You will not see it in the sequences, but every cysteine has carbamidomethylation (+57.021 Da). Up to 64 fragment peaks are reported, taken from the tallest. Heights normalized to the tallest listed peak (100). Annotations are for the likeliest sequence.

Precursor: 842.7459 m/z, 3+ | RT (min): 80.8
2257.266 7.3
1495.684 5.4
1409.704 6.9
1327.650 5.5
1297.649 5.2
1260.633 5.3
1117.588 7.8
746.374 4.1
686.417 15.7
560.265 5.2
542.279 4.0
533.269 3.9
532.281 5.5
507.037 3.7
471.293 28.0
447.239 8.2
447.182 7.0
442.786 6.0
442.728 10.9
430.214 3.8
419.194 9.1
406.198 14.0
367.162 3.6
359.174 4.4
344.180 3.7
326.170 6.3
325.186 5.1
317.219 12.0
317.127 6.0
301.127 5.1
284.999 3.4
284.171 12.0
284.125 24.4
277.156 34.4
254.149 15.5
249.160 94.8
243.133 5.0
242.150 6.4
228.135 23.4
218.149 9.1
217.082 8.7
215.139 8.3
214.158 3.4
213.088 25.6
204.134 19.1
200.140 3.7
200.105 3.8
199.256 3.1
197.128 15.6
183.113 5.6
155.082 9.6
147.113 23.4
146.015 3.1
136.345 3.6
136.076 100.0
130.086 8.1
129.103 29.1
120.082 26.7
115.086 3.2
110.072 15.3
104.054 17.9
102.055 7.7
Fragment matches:
* 102.055 = Imm-E
* 104.054 = Imm-M
* 129.103 = y1-H2O
* 130.086 = y1-NH3
* 147.113 = y1
* 197.128 = b2-H2O
* 204.134 = y2
* 215.139 = b2
* 317.219 = y3
* 326.170 = b3-H2O
* 344.180 = b3
* 686.417 = y7
Putative peptide: LTEISALMTDSMDEMTAGAIQIGK, 90%
Precursor error: +3.8 ppm
Matched intensity: 21%
Cleavages seen: 6 of 23
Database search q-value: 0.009
Residues the ladder does not order: L1-T2, I4-A17, G18-Q21

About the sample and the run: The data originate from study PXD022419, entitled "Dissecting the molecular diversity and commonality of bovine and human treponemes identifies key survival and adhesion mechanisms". Experimental condition: material: cell pellet. The protein sample was treated with trypsin for digestion. Which instrument? Q Exactive.